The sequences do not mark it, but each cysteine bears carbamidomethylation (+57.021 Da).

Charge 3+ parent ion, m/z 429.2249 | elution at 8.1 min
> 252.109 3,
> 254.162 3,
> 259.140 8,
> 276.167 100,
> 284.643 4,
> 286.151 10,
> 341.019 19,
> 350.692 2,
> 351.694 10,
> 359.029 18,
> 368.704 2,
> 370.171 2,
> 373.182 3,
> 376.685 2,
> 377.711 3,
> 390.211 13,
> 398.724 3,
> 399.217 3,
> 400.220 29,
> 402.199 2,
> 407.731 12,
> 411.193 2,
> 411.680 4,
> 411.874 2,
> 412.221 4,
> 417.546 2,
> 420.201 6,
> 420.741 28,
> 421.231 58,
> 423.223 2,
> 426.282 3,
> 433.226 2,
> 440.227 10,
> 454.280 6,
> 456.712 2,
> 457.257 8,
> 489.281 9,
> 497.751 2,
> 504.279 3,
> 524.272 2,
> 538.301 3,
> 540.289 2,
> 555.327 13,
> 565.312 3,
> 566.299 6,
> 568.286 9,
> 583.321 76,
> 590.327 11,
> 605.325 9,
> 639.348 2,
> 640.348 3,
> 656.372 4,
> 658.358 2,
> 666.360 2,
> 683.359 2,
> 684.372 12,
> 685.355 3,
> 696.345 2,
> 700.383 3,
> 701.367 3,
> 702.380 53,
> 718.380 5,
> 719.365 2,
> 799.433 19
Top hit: REPGQQTVNTR, probability 99%
Modified residues: none; Chemical formula: C51H88N20O19; Calculated mass: 1284.6535 Da; Share of listed intensity explained: 30%; Bonds covered: 7 of 10; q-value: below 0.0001; Protein match: 3,4-dihydroxy-2-butanone 4-phosphate synthase (ribBA, Q1D6W6); Position in protein: 212-222; Order not shown by the fragments: R1-E2, P3-G4, T10-R11
Peak identities:
mz,ion
276.167,y2
390.211,y3
489.281,y4
590.327,y5
718.380,y6
286.151,b2
440.227,b4
568.286,b5
284.643,b5^2
696.345,b6
259.140,y2-17
373.182,y3-17
700.383,y6-18
701.367,y6-17
350.692,y6-18^2
540.289,a5
423.223,p-18^3
Another precursor seems to contribute: RPTVETR/2 at m/z 429.74, with b2 254.162, b4 454.280, y4 504.279, b5 583.321, y5 605.325, b6 684.372, y6 702.380

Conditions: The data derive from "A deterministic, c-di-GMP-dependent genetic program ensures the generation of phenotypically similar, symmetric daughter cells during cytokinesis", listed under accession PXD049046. Biological source: Myxococcus xanthus. Cleavage enzyme: trypsin. MS2 spectra: HCD, acquired on Orbitrap Exploris 480.